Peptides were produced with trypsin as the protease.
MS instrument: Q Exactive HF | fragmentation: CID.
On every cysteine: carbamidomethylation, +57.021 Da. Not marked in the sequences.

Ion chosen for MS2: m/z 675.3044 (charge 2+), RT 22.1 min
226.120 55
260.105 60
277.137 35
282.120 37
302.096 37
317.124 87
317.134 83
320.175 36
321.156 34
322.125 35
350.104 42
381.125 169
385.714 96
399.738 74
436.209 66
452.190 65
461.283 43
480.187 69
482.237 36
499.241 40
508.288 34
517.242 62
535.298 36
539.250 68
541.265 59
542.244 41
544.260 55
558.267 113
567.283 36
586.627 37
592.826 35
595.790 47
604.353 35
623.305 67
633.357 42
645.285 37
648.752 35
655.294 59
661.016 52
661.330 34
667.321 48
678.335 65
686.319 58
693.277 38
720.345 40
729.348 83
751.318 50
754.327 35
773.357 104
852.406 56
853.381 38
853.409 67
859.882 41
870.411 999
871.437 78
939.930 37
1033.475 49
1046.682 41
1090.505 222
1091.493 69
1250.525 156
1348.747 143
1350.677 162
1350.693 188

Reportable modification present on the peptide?
None to report.

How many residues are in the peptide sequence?
Length: 12 residues.

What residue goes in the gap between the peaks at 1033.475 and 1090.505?
The observed gap, 57.030, agrees with the residue mass of glycine (G), 57.021.

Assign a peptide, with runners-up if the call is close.
VCGYPSFGYGSR 99%

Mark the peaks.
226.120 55 ?
260.105 60 b(2)
277.137 35 ?
282.120 37 ?
302.096 37 ?
317.124 87 b(3)
317.134 83 ?
320.175 36 ?
321.156 34 ?
322.125 35 ?
350.104 42 ?
381.125 169 int CGY
385.714 96 ?
399.738 74 ?
436.209 66 ?
452.190 65 ?
461.283 43 ?
480.187 69 b(4)
482.237 36 y(4)
499.241 40 ?
508.288 34 ?
517.242 62 y(9) 2+
535.298 36 ?
539.250 68 y(5)
541.265 59 ?
542.244 41 ?
544.260 55 ?
558.267 113 ?
567.283 36 ?
586.627 37 ?
592.826 35 ?
595.790 47 ?
604.353 35 ?
623.305 67 ?
633.357 42 ?
645.285 37 ?
648.752 35 ?
655.294 59 ?
661.016 52 ?
661.330 34 ?
667.321 48 ?
678.335 65 ?
686.319 58 y(6)
693.277 38 ?
720.345 40 ?
729.348 83 ?
751.318 50 ?
754.327 35 ?
773.357 104 y(7)
852.406 56 y(8)-H2O
853.381 38 y(8)-NH3
853.409 67 ?
859.882 41 ?
870.411 999 y(8)
871.437 78 ?
939.930 37 ?
1033.475 49 y(9)
1046.682 41 ?
1090.505 222 y(10)
1091.493 69 ?
1250.525 156 y(11)
1348.747 143 ?
1350.677 162 ?
1350.693 188 ?

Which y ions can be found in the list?
y4, y5, y6, y7, y8, y9, y10 and y11.

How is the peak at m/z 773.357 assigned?
The peak at m/z 773.357 is assigned to y(7), which represents the last 7 residues (SFGYGSR), charge 1+.

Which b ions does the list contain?
b2, b3 and b4.

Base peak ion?
m/z 870.411 is y(8): the last 8 residues (PSFGYGSR), charge 1+.